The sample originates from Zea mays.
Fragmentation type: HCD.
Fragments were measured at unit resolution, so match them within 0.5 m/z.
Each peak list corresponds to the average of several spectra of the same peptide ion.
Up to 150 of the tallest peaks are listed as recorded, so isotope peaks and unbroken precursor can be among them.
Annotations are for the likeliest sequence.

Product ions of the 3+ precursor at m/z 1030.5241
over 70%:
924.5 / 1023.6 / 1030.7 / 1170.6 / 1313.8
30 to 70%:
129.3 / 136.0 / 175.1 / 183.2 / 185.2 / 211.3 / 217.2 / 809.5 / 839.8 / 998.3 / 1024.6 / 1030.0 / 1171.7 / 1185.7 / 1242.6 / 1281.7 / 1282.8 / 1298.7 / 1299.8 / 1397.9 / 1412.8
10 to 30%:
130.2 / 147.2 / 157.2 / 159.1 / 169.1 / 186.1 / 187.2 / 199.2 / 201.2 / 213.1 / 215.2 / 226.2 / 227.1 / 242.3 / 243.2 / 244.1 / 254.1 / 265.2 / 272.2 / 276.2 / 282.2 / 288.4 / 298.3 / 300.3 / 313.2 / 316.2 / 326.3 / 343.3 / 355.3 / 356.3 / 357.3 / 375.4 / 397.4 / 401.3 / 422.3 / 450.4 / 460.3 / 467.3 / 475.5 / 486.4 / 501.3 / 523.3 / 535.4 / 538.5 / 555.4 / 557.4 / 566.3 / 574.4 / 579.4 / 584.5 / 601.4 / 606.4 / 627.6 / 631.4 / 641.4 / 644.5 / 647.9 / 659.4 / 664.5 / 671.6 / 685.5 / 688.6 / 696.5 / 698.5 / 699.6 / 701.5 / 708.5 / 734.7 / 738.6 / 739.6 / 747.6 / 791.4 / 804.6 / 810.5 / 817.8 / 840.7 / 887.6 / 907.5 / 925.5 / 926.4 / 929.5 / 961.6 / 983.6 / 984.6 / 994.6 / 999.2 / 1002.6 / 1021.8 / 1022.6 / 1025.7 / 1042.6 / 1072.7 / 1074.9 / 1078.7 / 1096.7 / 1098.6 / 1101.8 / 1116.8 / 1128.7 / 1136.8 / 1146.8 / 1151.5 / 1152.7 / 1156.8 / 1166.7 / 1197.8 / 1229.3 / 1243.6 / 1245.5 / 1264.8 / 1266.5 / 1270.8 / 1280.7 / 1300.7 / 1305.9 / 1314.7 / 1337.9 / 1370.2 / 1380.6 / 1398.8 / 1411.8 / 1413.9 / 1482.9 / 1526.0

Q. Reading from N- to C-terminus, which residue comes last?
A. Arginine, i.e. R.

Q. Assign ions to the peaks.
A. 157.2 -> y1-H2O | 175.1 -> y1 | 185.2 -> a2 | 213.1 -> b2 | 450.4 -> y3 | 475.5 -> b4 | 579.4 -> y4 | 685.5 -> b6-NH3 | 708.5 -> y5 | 804.6 -> b15++ | 809.5 -> y6 | 810.5 -> y6 isotope | 839.8 -> b16++ or b7 | 924.5 -> y7 | 925.5 -> y7 isotope | 983.6 -> b9 | 984.6 -> b9 isotope | 1023.6 -> y8 | 1024.6 -> y8 isotope | 1096.7 -> b10 | 1170.6 -> y9 | 1171.7 -> y9 isotope | 1264.8 -> b12-H2O | 1298.7 -> y10 | 1299.8 -> y10 isotope | 1397.9 -> b13 | 1398.8 -> b13 isotope | 1411.8 -> y11 | 1482.9 -> y12

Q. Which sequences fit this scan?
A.
#1 LVFDNLHGSISVDPLALQFVDTEEFQR: 0.99

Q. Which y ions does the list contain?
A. y1, y3, y4, y5, y6, y7, y8, y9, y10, y11 and y12.

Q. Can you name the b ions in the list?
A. b2, b4, b9, b10, b13 and b15.

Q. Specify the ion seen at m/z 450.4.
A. The ion y3 gives the peak at m/z 450.4; it corresponds to the last 3 residues (FQR), charge 1+.